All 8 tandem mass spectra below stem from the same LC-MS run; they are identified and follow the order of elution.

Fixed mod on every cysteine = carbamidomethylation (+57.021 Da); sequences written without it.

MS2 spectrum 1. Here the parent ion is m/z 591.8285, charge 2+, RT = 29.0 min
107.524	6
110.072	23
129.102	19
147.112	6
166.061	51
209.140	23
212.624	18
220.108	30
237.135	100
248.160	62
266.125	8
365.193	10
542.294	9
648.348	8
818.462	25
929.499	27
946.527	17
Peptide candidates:
1. VHQGLATLDTK 0.99
Error: +1.7 ppm; Matched intensity: 74%; Bonds covered: 5 of 10; Neutral mass: 1181.642 Da
Peak identities:
- 237.135: b2
- 248.160: y2
- 929.499: y9-NH3
- 818.462: y8
- 110.072: imm(H)
- 209.140: a2
- 129.102: y1-H2O
- 946.527: y9
- 365.193: b3
- 542.294: y10++
- 266.125: int. HQ
- 147.112: y1

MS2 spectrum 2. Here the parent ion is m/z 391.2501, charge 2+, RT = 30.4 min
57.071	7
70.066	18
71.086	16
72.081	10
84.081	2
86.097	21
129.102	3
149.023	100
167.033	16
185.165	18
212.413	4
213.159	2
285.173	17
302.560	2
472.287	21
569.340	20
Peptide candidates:
1. VIPPTVR 0.85
Error: -0.2 ppm; Matched intensity: 46%; Bonds covered: 2 of 6; Neutral mass: 780.486 Da
Peak identities:
- 472.287: y4
- 86.097: imm(L/I)
- 569.340: y5
- 185.165: a2
- 70.066: imm(P)
- 285.173: y5++
- 72.081: imm(V)
- 213.159: b2

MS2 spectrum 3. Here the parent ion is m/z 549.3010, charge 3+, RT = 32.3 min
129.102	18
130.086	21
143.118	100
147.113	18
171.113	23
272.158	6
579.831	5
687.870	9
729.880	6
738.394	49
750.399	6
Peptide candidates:
1. GLTTDSERRQELIK 0.90
Error: +1.0 ppm; Matched intensity: 100%; Bonds covered: 4 of 13; Neutral mass: 1644.881 Da
Peak identities:
- 143.118: a2
- 738.394: y12++
- 171.113: b2
- 130.086: y1-NH3
- 129.102: y1-H2O
- 147.113: y1
- 687.870: y11++
- 750.399: b13++
- 272.158: b3
- 729.880: y12-NH3++
- 579.831: y9++

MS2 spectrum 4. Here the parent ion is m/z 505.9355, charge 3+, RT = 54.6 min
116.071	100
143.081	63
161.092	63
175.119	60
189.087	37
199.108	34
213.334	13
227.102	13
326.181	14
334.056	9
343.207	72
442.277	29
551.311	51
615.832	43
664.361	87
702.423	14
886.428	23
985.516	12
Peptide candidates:
1. STPEGARDFLVPAR 0.99
Error: +0.3 ppm; Matched intensity: 70%; Bonds covered: 7 of 13; Neutral mass: 1514.785 Da
Peak identities:
- 664.361: y12++
- 343.207: y3
- 161.092: a2
- 175.119: y1
- 551.311: y10++
- 615.832: y11++
- 189.087: b2
- 199.108: int. TP
- 442.277: y4
- 326.181: y3-NH3
- 702.423: y6
- 227.102: int. PE

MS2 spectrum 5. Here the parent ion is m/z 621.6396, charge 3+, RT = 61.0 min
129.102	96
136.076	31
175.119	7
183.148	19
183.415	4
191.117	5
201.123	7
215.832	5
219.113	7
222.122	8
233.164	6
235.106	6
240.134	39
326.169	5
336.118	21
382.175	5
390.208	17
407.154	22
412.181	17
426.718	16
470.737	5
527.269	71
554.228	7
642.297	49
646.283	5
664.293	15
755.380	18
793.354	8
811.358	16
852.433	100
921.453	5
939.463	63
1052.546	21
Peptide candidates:
1. EKGDYAFLSPIDHTNR 0.99
Error: +0.6 ppm; Matched intensity: 79%; Bonds covered: 9 of 15; Neutral mass: 1861.897 Da
Peak identities:
- 852.433: y7
- 527.269: y4
- 939.463: y8
- 642.297: y5
- 240.134: b2-H2O
- 136.076: imm(Y)
- 407.154: int. GDYA
- 336.118: int. GDY
- 1052.546: y9
- 755.380: y6
- 412.181: b4-H2O
- 390.208: y3
- 811.358: b7
- 426.718: y7++
- 664.293: b6
- 793.354: b7-H2O
- 201.123: int. LS
- 219.113: int. AF
- 175.119: y1
- 235.106: int. YA
- 326.169: int. PID
- 382.175: int. YAF
- 646.283: b6-H2O
- 191.117: int. AF-CO
- 921.453: y8-H2O

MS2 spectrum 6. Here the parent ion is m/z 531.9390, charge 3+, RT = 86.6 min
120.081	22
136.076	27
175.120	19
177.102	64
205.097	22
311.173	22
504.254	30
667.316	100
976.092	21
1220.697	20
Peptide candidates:
1. GFEAPVNLVYSAGNR 0.90
Error: +0.3 ppm; Matched intensity: 88%; Bonds covered: 4 of 14; Neutral mass: 1592.795 Da
Peak identities:
- 667.316: y6
- 177.102: a2
- 504.254: y5
- 136.076: imm(Y)
- 205.097: b2
- 311.173: int. PVN
- 120.081: imm(F)
- 175.120: y1

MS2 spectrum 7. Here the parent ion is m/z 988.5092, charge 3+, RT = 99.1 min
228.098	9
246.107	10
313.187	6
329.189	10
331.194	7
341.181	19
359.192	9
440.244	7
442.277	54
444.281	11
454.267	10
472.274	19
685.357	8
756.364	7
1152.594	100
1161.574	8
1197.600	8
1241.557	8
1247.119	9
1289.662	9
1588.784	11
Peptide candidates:
1. TGSLLVAGEEVGYVGELHPAVAEGADLPGR 0.90
Error: +0.7 ppm; Matched intensity: 86%; Bonds covered: 10 of 29; Neutral mass: 2962.506 Da
Peak identities:
- 1152.594: y12
- 442.277: y4
- 472.274: b5
- 341.181: b4-H2O
- 444.281: a5
- 1588.784: y16
- 454.267: b5-H2O
- 329.189: y3
- 246.107: b3
- 359.192: b4
- 1289.662: y13
- 228.098: b3-H2O
- 685.357: y7
- 1161.574: y23++
- 331.194: a4

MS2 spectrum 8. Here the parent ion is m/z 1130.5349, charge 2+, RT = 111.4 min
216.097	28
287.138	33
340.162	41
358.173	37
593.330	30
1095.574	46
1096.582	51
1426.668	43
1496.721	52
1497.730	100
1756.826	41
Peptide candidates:
1. SAGAAFCVAESNPELYLDFAK 0.90
Error: +1.5 ppm; Matched intensity: 63%; Bonds covered: 6 of 20; Neutral mass: 2259.055 Da
Peak identities:
- 1496.721: y13
- 1096.582: y9 isotope
- 1095.574: y9
- 340.162: b5-H2O
- 358.173: b5
- 287.138: b4
- 593.330: y5
- 216.097: b3

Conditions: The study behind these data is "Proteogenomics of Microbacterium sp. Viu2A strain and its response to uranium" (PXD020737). The sample under study is from Microbacterium sp. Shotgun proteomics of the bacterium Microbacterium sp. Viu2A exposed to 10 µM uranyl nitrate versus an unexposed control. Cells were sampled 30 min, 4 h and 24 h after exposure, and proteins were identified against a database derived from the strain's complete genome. Conditions of this sample: strain: Viu2A. Protease for the digest: trypsin. Acquisition was done on Q Exactive HF.